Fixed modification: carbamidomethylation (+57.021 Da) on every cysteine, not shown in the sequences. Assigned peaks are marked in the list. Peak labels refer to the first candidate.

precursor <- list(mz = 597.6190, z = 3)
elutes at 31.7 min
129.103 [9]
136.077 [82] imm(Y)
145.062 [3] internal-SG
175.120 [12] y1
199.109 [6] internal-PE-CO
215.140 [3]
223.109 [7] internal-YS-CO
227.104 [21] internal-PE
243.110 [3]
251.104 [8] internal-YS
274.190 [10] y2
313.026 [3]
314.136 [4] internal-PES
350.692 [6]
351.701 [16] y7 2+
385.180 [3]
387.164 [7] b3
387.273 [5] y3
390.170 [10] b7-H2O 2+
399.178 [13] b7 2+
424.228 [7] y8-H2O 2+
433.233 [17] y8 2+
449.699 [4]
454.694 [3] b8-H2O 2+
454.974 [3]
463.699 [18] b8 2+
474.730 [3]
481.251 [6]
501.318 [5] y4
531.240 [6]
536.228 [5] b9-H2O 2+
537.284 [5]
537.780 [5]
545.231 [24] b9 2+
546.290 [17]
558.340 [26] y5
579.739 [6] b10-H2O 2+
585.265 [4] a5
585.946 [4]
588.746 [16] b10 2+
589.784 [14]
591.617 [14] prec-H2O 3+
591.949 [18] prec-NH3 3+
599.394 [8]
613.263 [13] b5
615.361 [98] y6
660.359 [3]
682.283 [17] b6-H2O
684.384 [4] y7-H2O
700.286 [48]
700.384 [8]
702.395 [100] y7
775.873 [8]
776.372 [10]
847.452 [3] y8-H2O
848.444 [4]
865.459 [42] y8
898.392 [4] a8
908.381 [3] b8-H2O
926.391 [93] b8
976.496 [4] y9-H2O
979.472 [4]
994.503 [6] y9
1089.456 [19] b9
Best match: DDRPESPEYSGGNIVR 0.99
PTMs: none
Molecular formula: C74H115N23O29
Precursor mass error: +6.7 ppm
Intensity explained: 81%
Source protein: A-type voltage-gated potassium channel KCND2 (KCND2, Q9NZV8)
Precursor neutral mass: 1789.835 Da

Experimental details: Organism: Homo sapiens. The experiment used HCD for fragmentation.